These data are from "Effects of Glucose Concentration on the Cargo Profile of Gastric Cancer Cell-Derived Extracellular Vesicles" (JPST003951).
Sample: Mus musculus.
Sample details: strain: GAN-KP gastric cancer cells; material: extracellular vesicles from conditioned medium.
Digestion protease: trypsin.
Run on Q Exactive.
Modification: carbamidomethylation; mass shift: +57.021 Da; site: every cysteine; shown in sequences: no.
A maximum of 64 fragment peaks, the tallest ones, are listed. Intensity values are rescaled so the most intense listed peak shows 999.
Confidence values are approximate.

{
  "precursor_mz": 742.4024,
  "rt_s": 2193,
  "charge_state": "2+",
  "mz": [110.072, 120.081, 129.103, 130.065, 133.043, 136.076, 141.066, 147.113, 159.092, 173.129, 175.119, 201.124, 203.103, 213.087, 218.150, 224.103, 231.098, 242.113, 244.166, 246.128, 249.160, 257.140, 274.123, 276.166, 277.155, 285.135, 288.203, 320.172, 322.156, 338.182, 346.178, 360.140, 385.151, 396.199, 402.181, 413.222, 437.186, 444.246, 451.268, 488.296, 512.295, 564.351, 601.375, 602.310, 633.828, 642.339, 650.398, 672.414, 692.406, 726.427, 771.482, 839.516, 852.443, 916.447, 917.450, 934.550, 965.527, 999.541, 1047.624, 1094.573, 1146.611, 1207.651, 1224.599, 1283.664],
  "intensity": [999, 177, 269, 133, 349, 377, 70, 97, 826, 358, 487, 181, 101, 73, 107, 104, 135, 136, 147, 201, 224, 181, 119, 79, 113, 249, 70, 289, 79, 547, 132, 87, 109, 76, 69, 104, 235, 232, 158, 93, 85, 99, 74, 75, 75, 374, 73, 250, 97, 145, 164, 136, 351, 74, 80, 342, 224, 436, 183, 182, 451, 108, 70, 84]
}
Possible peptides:
#1 SIHFCITLVHTR (99%)
Theoretical neutral mass: 1482.7766 Da; Intensity explained: 44%; Bond coverage: 9 of 11; Neutral mass: 1482.790 Da; Residues the ladder does not order: S1-I2, T7-L8
Fragment annotation: 110.072 immonium H, 338.182 b3, 175.119 y1, 1146.611 y9, 999.541 y8, 642.339 y10²⁺, 173.129 a2, 133.043 immonium C(cam), 320.172 b3-H2O, 201.124 b2, 120.081 immonium F, 451.268 int(TLVH), 726.427 y6, 839.516 y7, 413.222 y3, 512.295 y4, 1283.664 y10, 276.166 y2, 396.199 y3-NH3, 633.828 y10-NH3²⁺